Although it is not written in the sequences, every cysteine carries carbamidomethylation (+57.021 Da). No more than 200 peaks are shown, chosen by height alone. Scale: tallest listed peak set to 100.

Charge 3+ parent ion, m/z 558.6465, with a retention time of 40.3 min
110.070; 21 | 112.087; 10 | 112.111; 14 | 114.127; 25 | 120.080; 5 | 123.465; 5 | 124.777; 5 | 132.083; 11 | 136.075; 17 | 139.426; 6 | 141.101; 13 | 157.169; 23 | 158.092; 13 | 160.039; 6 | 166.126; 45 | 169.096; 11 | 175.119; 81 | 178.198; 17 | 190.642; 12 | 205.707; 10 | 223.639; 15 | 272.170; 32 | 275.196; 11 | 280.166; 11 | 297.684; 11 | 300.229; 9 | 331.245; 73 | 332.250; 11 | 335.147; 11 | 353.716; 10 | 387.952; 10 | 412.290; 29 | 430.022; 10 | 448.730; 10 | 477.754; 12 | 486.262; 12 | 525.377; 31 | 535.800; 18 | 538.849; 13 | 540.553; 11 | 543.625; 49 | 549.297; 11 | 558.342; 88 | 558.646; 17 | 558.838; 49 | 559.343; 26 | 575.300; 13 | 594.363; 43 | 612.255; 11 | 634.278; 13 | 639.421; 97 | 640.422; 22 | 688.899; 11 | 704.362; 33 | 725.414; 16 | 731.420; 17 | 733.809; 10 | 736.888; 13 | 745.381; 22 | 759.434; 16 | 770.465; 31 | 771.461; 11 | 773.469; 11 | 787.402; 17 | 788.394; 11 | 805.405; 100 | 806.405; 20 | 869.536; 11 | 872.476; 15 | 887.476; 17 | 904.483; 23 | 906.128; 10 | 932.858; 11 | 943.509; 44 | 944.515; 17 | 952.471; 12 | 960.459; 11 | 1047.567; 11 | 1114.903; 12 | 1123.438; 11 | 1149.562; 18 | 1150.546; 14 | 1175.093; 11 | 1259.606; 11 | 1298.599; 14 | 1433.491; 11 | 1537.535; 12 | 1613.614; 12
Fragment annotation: 112.087 -> imm. R-NH3, 157.169 -> a1, 158.092 -> y1-NH3, 166.126 -> y2^2+, 175.119 -> y1, 223.639 -> y3^2+, 331.245 -> y2, 332.250 -> y2 isotope, 412.290 -> b4, 525.377 -> b5, 558.646 -> p^3+, 639.421 -> b6, 640.422 -> b6 isotope, 704.362 -> y5, 736.888 -> y13-NH3^2+, 745.381 -> y13^2+, 770.465 -> b7, 771.461 -> b7 isotope, 787.402 -> y6-H2O, 788.394 -> y6-NH3, 805.405 -> y6, 806.405 -> y6 isotope, 869.536 -> b8, 904.483 -> y7, 1149.562 -> y9
ID: [+28.0313]-K[+28.0313]GVAINMVTEEDK[+28.0313]R (90%)
Mods: dimethylation on the N-terminus, dimethylation on K1 and dimethylation on K13
Formula: C72H128N20O23S
Mass error: -0.3 ppm
Share of listed intensity explained: 44%
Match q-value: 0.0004
Protein's organism: Mus musculus
Neutral mass: 1672.918 Da
Order not shown by the fragments: G2-A4

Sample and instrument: The specimen is from Mus musculus. Experimental condition: strain: C57BL/6; material: primary cortical neurons (embryonic, 7 days in vitro); medium: neurobasal medium with B27; extract: N-terminal peptide enrichment (TAILS); fraction: fraction 2. For digestion, trypsin was used. Acquisition: HCD on LTQ Orbitrap.